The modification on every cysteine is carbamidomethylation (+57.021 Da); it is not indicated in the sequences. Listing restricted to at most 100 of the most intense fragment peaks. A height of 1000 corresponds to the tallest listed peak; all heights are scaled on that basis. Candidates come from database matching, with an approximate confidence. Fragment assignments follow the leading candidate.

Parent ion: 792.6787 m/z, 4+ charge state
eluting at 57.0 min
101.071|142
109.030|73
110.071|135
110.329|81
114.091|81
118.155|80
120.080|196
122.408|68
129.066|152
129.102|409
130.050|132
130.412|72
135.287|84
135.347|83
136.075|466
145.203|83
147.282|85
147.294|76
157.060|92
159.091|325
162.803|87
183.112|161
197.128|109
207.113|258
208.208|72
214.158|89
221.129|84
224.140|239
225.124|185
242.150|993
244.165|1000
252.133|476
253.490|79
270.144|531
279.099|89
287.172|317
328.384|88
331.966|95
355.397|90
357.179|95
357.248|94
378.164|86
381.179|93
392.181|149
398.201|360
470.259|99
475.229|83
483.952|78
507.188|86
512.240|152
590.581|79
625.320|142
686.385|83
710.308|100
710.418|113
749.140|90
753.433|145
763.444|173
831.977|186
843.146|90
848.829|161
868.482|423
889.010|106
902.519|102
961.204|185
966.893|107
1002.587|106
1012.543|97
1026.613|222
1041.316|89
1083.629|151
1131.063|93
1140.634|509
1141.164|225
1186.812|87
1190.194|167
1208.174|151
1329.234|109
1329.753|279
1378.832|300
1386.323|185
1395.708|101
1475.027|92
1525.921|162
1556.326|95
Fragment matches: 244.165 (y(2)) | 242.150 (a(2)) | 270.144 (b(2)) | 1140.634 (y(20)++) | 252.133 (b(2)-H2O) | 136.075 (Y immonium) | 868.482 (y(8)) | 129.102 (y(1)-H2O) | 398.201 (b(3)) | 120.080 (F immonium) | 831.977 (y(15)++) | 763.444 (y(14)++) | 129.066 (a(1)) | 392.181 (int. LDY) | 625.320 (int. PGEEVI) | 101.071 (Q immonium) | 110.071 (H immonium) | 197.128 (int. PV) | 1329.234 (y(23)++) | 470.259 (int. LQLD) | 357.248 (y(3)) | 381.179 (b(3)-NH3) | 157.060 (b(1)) | 279.099 (int. DY) | 378.164 (int. DYV)
Assignment: [+42.0106]-NLQLDYVDLYLIHFPVSVKPGEEVIPK - 90%
Mods: acetylation on the N-terminus
Molecular formula: C150H231N33O42
Calculated mass: 3166.6954 Da
Error: -3.1 ppm
Bond coverage: 10 of 26

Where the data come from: Organism: Homo sapiens. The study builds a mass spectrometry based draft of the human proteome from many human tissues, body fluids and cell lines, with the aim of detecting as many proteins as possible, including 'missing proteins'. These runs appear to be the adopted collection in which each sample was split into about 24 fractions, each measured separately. The sample was digested using trypsin. Acquired with HCD fragmentation.